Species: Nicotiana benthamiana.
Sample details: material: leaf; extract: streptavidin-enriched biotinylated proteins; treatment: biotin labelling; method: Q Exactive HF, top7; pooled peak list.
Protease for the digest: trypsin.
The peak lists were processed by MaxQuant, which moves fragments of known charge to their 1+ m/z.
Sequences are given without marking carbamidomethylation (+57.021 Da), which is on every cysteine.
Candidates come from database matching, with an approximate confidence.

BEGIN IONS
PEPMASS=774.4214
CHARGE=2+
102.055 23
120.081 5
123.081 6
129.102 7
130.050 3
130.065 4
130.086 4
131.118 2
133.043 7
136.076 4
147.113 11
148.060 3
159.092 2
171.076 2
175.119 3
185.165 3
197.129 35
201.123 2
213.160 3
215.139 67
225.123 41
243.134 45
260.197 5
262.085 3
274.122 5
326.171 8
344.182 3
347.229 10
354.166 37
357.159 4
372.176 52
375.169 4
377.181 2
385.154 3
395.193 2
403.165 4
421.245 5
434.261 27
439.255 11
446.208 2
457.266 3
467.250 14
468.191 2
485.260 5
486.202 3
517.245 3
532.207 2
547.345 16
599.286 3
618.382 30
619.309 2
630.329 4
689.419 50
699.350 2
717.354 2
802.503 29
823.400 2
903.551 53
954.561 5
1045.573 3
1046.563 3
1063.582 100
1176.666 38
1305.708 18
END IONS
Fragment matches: 102.055: a1, 129.102: y1-H2O, 130.086: y1-NH3, 133.043: immonium C(cam), 147.113: y1, 201.123: int. LS, 215.139: a2, 225.123: b2-H2O, 243.134: b2, 260.197: y2, 262.085: int. CT, 274.122: int. IC, 344.182: a3, 347.229: y3, 354.166: b3-H2O, 357.159: int. ICT-H2O, 372.176: b3, 375.169: int. ICT, 385.154: int. EIC-H2O, 403.165: int. EIC, 434.261: y4, 446.208: int. CTLA, 457.266: a4, 467.250: b4-H2O, 485.260: b4, 547.345: y5, 618.382: y6, 689.419: y7, 802.503: y8, 903.551: y9, 1045.573: y10-H2O, 1046.563: y10-NH3, 1063.582: y10, 1176.666: y11, 1305.708: y12
Assignment: ELEICTLAALSSLK (high, 99%)
Calculated mass: 1546.8276 Da; Error: +0.4 ppm; Explained intensity: 85%; Bond coverage: 12 of 13; Neutral mass: 1546.828 Da; Residues the ladder does not order: E1-L2